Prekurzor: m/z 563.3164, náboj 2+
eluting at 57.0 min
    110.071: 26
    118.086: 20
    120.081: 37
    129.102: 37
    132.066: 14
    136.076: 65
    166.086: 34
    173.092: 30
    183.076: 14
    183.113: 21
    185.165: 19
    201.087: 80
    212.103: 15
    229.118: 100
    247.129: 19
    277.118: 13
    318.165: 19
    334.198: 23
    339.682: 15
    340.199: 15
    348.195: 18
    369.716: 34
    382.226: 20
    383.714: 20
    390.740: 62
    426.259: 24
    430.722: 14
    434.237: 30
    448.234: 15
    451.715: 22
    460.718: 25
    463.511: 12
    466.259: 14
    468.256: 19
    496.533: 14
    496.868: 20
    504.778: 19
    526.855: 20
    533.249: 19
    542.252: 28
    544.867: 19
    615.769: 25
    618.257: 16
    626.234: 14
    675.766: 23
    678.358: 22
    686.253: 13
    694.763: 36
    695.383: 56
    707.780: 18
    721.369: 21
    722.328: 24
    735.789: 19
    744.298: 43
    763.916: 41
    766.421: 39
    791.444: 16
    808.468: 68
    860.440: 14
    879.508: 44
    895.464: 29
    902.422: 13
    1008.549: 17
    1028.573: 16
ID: PNKQNLIAEV [99%]
PTMs: none | Elemental formula: C49H84N14O16 | Precursor mass error: -0.6 ppm | Intensity explained: 29% | Precursor neutral mass: 1124.618 Da | Order not fixed by the main ion series: N5-L6
Peak identities:
229.118,y2-H2O
808.468,b7
695.383,b6
879.508,b8
678.358,b6-NH3
118.086,y1
247.129,y2
318.165,y3
468.256,b4
504.778,b9^2
348.195,b6^2
1008.549,b9
791.444,b7-NH3
1028.573,y9
339.682,b6-NH3^2
212.103,b2
340.199,b3

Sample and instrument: The sample was sourced from Homo sapiens. Conditions of this sample: extract: HLA-I bound peptides (immunoprecipitation). There was no protease digestion in this experiment. Instrument: Orbitrap Fusion Lumos, HCD.